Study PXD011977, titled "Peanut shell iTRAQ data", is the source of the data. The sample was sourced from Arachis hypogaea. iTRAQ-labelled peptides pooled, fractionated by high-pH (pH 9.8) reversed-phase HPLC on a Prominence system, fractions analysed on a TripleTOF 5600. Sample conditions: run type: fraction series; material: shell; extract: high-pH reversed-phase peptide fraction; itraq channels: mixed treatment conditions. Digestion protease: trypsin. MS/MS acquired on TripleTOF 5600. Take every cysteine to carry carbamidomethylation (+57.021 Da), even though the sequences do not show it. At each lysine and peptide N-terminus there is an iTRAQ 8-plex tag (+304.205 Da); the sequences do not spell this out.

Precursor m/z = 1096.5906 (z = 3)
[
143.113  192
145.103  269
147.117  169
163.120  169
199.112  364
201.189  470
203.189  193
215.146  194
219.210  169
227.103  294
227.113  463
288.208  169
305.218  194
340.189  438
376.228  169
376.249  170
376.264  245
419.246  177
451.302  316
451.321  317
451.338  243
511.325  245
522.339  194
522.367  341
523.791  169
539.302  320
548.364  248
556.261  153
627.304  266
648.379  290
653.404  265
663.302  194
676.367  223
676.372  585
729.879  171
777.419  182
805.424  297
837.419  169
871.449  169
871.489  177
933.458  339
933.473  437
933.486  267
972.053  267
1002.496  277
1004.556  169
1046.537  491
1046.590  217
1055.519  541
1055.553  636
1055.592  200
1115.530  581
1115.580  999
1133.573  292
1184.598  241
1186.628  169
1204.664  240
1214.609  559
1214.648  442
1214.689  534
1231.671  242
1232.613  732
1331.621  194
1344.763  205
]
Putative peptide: AYHEQLSVPEITNAVFEPSSMMAK
Reliability: 90%
Modified residues: only the fixed ones
Molecular formula: C132[13C]14H231N35[15N]2O44S2
Theoretical neutral mass: 3286.6827 Da
Explained intensity: 35%
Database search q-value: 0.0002
Organism: Arachis hypogaea
Precursor neutral mass: 3286.750 Da
Peak identities:
[
143.113  192 [unknown]
145.103  269 [unknown]
147.117  169 [unknown]
163.120  169 [unknown]
199.112  364 [unknown]
201.189  470 [unknown]
203.189  193 [unknown]
215.146  194 [unknown]
219.210  169 [unknown]
227.103  294 [unknown]
227.113  463 [unknown]
288.208  169 [unknown]
305.218  194 [unknown]
340.189  438 [internal PEI]
376.228  169 [unknown]
376.249  170 [b1]
376.264  245 [unknown]
419.246  177 [unknown]
451.302  316 [unknown]
451.321  317 [y1]
451.338  243 [unknown]
511.325  245 [a2]
522.339  194 [unknown]
522.367  341 [unknown]
523.791  169 [b6²⁺]
539.302  320 [unknown]
548.364  248 [unknown]
556.261  153 [unknown]
627.304  266 [unknown]
648.379  290 [a3]
653.404  265 [y3]
663.302  194 [unknown]
676.367  223 [unknown]
676.372  585 [b3]
729.879  171 [b10²⁺]
777.419  182 [b11-H2O²⁺]
805.424  297 [b4]
837.419  169 [unknown]
871.449  169 [y21³⁺]
871.489  177 [unknown]
933.458  339 [unknown]
933.473  437 [b5]
933.486  267 [unknown]
972.053  267 [unknown]
1002.496  277 [unknown]
1004.556  169 [unknown]
1046.537  491 [b6]
1046.590  217 [unknown]
1055.519  541 [unknown]
1055.553  636 [y7]
1055.592  200 [unknown]
1115.530  581 [unknown]
1115.580  999 [b7-H2O]
1133.573  292 [b7]
1184.598  241 [y8]
1186.628  169 [unknown]
1204.664  240 [unknown]
1214.609  559 [unknown]
1214.648  442 [b8-H2O]
1214.689  534 [unknown]
1231.671  242 [unknown]
1232.613  732 [unknown]
1331.621  194 [unknown]
1344.763  205 [unknown]
]